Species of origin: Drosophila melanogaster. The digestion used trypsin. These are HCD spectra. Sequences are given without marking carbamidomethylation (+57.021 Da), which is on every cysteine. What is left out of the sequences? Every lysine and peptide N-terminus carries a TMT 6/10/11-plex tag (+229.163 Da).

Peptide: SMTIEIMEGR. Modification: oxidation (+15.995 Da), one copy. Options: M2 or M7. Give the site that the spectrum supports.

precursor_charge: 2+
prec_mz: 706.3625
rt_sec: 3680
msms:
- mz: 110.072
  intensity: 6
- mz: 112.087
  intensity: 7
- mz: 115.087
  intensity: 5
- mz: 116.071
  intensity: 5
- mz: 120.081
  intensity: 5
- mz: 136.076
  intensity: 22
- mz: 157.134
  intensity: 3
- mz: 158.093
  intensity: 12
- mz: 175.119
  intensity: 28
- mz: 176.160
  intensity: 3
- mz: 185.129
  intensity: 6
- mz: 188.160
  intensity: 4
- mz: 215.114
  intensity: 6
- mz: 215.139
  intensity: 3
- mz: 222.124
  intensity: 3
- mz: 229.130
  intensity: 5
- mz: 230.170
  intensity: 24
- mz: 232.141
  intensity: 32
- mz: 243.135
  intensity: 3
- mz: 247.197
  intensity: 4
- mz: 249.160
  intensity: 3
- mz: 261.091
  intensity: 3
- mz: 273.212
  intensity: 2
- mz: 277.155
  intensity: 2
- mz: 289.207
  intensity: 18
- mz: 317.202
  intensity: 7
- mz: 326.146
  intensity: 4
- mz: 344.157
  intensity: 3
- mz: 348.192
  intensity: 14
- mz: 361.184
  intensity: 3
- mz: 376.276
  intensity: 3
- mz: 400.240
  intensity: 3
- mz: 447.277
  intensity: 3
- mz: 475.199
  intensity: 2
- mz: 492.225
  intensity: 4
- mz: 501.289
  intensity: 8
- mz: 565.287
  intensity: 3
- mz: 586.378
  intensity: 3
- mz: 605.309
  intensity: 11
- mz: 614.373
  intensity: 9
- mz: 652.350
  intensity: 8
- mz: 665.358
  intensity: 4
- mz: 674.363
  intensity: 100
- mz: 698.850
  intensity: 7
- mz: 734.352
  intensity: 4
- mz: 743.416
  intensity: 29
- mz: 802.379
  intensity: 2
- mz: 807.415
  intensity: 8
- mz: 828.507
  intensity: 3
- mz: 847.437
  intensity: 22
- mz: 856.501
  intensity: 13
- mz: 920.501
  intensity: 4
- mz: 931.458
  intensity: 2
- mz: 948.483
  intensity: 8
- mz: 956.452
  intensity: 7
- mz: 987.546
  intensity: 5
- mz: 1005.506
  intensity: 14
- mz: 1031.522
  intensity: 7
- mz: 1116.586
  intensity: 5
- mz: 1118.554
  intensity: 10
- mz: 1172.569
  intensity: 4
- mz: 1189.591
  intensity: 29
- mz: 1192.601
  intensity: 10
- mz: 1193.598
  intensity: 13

There is a fit between y5 at 605.309, y7 at 847.437 and y8 at 948.483 and M2, and none between y5 at 605.309, y7 at 847.437 and y8 at 948.483 and M7. The modification sits at M2, so the peptide is SM(ox)TIEIMEGR.

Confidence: secure
Ion assignments:
175.119,y1
232.141,y2
361.184,y3
492.225,y4
605.309,y5
734.352,y6
847.437,y7
948.483,y8
317.202,b1
565.287,b3
807.415,b5
920.501,b6
158.093,y1-NH3
215.114,y2-NH3
344.157,y3-NH3
475.199,y4-NH3
931.458,y8-NH3
1031.522,y9-CH4SO
400.240,b2-CH4SO
501.289,b3-CH4SO
614.373,b4-CH4SO
743.416,b5-CH4SO
856.501,b6-CH4SO
987.546,b7-CH4SO
1116.586,b8-CH4SO
289.207,a1
674.363,precursor-CH4SO 2+
112.087,immonium R-NH3
230.170,whole tag